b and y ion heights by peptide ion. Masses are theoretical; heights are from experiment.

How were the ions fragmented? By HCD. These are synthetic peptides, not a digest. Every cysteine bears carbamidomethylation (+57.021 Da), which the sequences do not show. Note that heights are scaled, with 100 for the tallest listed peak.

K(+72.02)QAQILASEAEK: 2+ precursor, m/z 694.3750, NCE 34
147.113 55 y1
276.155 11 y2
329.182 80 b2
347.193 21 y3
400.219 36 b3
476.235 13 y4
528.278 13 b4
563.267 39 y5
634.304 46 y6
641.362 10 b5
747.388 58 y7
860.472 46 y8
988.531 29 y9
1041.557 4 b9
1059.568 100 y10
1187.627 17 y11
1241.637 54 b11

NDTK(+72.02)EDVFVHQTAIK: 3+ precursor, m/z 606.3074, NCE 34
147.113 51 y1
230.077 48 b2
260.197 21 y2
266.124 11 b4^2
331.125 10 b3
331.234 12 y3
349.203 31 y6^2
398.737 12 y7^2
432.282 24 y4
472.272 25 y8^2
521.806 20 y9^2
531.241 2 b4
560.340 35 y5
579.319 18 y10^2
643.841 37 y11^2
660.284 2 b5
697.399 100 y6
743.899 26 y12^2
775.310 4 b6
794.422 13 y13^2
796.468 51 y7
851.936 3 y14^2
874.379 3 b7
943.536 66 y8
1042.604 16 y9
1157.631 29 y10
1286.674 31 y11
1486.790 1 y12

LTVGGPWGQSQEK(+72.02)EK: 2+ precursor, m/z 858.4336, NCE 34
147.113 15 y1
215.139 23 b2
276.155 11 y2
476.271 21 y3
596.286 4 y9^2
605.314 16 y4
644.812 38 y10^2
673.323 12 y11^2
733.373 15 y5
820.405 54 y6
948.463 20 y7
1005.485 100 y8
1191.564 30 y9
1288.617 41 y10
1345.638 21 y11
1402.660 44 y12
1501.728 9 y13

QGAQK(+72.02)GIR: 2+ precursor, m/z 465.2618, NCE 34
175.119 100 y1
186.087 1 b2
257.124 3 b3
288.203 56 y2
345.224 2 y3
401.233 6 y7^2
545.341 2 y4
673.399 2 y5

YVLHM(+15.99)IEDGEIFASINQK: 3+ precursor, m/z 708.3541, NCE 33
147.113 22 y1
263.139 7 b2
275.171 10 y2
389.214 47 y3
404.222 6 y7^2
502.298 17 y4
513.282 13 b4
537.750 7 b9^2
589.330 79 y5
602.271 8 b10^2
660.317 16 b5
660.367 82 y6
773.401 22 b6
807.436 100 y7
902.444 18 b7
920.520 20 y8
1017.471 13 b8
1074.492 20 b9
1203.535 87 b10
1316.619 16 b11

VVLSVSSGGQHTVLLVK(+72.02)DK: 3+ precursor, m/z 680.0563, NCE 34
147.113 22 y1
199.144 100 b2
262.140 34 y2
312.228 11 b3
399.260 8 b4
462.256 68 y3
561.324 32 y4
562.837 7 y9^2
655.377 4 y11^2
674.408 19 y5
683.888 13 y12^2
727.404 25 y13^2
770.920 72 y14^2
787.492 27 y6
820.454 32 y15^2
863.970 62 y16^2
886.561 19 y7
920.512 60 y17^2
970.047 3 y18^2
987.608 31 y8
1124.667 28 y9
1252.726 4 y10
1309.747 4 y11
1366.769 7 y12
1453.801 6 y13
1540.833 10 y14

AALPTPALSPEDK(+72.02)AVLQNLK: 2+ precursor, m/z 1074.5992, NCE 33
143.081 6 b2
147.113 8 y1
256.166 16 b3
260.197 8 y2
353.218 6 b4
374.240 15 y3
454.266 6 b5
502.298 21 y4
615.382 40 y5
622.356 7 b7
663.867 19 y11^2
714.451 14 y6
785.488 18 y7
847.970 35 y15^2
898.494 8 y16^2
947.020 5 y17^2
985.604 20 y8
1100.631 11 y9
1326.726 100 y11
1413.758 62 y12
1526.842 17 y13
1533.816 10 b15
1597.880 8 y14
1694.932 36 y15
1893.033 5 y17

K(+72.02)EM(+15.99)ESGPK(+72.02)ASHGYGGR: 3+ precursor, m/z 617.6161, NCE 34
175.119 78 y1
232.140 8 y2
289.162 25 y3
323.656 29 y6^2
330.166 64 b2
347.142 4 b5^2
367.172 16 y7^2
402.691 6 y8^2
452.225 81 y4
477.201 17 b3
509.247 93 y5
551.275 65 y10^2
579.786 69 y11^2
606.244 5 b4
623.302 79 y12^2
646.306 56 y6
687.823 37 y13^2
733.338 99 y7
761.341 51 y14^2
804.375 100 y8
825.862 9 y15^2
1004.491 21 y9
1101.544 29 y10
1158.565 29 y11
1245.597 22 y12
1374.640 5 y13

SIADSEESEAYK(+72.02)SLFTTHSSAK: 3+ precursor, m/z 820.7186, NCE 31
147.113 8 y1
201.123 100 b2
218.150 4 y2
265.140 3 y5^2
272.160 26 b3
305.182 16 y3
366.188 5 y7^2
387.187 10 b4
392.214 8 y4
474.219 2 b5
496.264 1 y9^2
529.273 15 y5
630.321 15 y6
639.838 7 y11^2
721.370 1 y12^2
731.368 22 y7
732.305 1 b7
756.888 10 y13^2
791.860 2 b14^2
864.926 13 y15^2
878.437 19 y8
929.447 7 y16^2
991.521 17 y9
993.968 5 y17^2
1019.416 1 b10
1034.971 1 b18^2
1078.553 46 y10
1094.998 20 y19^2
1122.003 6 b20^2
1130.516 26 y20^2
1157.521 2 b21^2
1278.669 25 y11
1441.732 15 y12
1512.769 4 y13
1728.844 1 y15

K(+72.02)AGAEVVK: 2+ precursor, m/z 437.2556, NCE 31
147.113 54 y1
246.181 27 y2
272.160 33 b2
273.168 5 y5^2
329.182 26 b3
345.250 9 y3
400.219 7 b4
529.262 9 b5
545.329 8 y5
602.351 100 y6
628.330 9 b6
673.388 86 y7
727.398 7 b7

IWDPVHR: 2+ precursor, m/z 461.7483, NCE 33
175.119 12 y1
254.653 6 y4^2
300.171 6 b2
312.178 4 y2
405.206 1 y6^2
411.246 3 y3
415.198 2 b3
508.299 100 y4
623.326 23 y5
809.405 13 y6